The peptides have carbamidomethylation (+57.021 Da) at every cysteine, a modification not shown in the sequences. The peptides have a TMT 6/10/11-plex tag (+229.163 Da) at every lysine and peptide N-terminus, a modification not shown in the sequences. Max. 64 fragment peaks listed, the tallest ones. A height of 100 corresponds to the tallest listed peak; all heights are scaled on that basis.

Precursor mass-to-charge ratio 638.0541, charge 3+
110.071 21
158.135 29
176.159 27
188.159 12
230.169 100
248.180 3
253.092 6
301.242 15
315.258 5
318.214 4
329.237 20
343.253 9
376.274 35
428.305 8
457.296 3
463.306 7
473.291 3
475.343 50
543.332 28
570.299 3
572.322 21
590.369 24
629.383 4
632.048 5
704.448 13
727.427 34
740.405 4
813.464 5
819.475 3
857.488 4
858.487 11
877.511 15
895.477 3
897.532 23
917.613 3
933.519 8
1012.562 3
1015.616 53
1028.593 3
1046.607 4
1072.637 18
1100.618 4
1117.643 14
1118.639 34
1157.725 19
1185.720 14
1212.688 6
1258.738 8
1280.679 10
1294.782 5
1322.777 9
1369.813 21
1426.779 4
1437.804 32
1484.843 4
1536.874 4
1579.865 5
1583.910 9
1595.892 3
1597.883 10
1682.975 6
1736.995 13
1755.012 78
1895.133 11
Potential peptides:
#1 VVDKDGIHDVK (confident)
Monoisotopic mass: 1911.1398 Da; Matched intensity: 58%; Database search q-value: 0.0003; Measured neutral mass: 1911.140 Da
Labelled peaks: 110.071 -> imm H | 230.169 -> cleaved tag | 253.092 -> internal HD | 301.242 -> a1+ | 329.237 -> b1+ | 376.274 -> y1+ | 428.305 -> b2+ | 473.291 -> internal DK | 475.343 -> y2+ | 543.332 -> b3+ | 590.369 -> y3+ | 632.048 -> parent-H2O+++ | 727.427 -> y4+ | 897.532 -> y6+ | 1012.562 -> y7+ | 1015.616 -> b5+ | 1072.637 -> b6+ | 1157.725 -> a7+ | 1185.720 -> b7+ | 1294.782 -> a8+ | 1322.777 -> b8+ | 1369.813 -> y8+ | 1437.804 -> b9+ | 1484.843 -> y9+ | 1536.874 -> b10+ | 1583.910 -> y10+

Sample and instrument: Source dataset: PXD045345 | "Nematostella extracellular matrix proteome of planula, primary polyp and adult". Species of origin: Nematostella vectensis. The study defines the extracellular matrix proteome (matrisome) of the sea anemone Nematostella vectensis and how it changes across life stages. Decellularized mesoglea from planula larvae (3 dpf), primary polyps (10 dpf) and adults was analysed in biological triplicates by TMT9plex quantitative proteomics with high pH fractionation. Recorded for this sample: material: decellularized mesoglea (extracellular matrix). The enzyme used for digestion was trypsin. Instrument used: Q Exactive.